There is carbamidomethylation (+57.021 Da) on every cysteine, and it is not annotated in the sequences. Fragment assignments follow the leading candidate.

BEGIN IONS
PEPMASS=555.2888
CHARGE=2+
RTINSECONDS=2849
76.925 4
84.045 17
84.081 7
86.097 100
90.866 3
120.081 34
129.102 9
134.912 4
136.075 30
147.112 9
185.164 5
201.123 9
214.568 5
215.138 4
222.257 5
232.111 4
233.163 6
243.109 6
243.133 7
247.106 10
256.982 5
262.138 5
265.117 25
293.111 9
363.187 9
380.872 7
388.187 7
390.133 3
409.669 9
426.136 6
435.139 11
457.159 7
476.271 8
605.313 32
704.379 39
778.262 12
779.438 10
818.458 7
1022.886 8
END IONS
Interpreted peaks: [(147.112, "y1"), (262.138, "y2"), (363.187, "y3"), (476.271, "y4"), (605.313, "y5"), (704.379, "y6"), (293.111, "b2"), (129.102, "y1-H2O"), (388.187, "b3-H2O"), (265.117, "a2"), (215.138, "LT internal"), (243.133, "EL internal"), (84.045, "Imm-E-H2O"), (84.081, "Imm-K-NH3"), (86.097, "Imm-L/I"), (136.075, "Imm-Y")]
First choice: EYIVELTDK
Certainty: very high, 99%
Alternatives: none
Error: -1.9 ppm
Intensity explained: 64%
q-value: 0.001
Neutral mass: 1108.563 Da

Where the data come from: Origin (species): Paramecium tetraurelia. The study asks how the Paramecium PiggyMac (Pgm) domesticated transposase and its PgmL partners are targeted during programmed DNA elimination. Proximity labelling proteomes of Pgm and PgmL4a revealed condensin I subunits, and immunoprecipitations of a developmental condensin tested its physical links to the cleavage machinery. Digestion was done with trypsin. Measured on timsTOF Pro 2.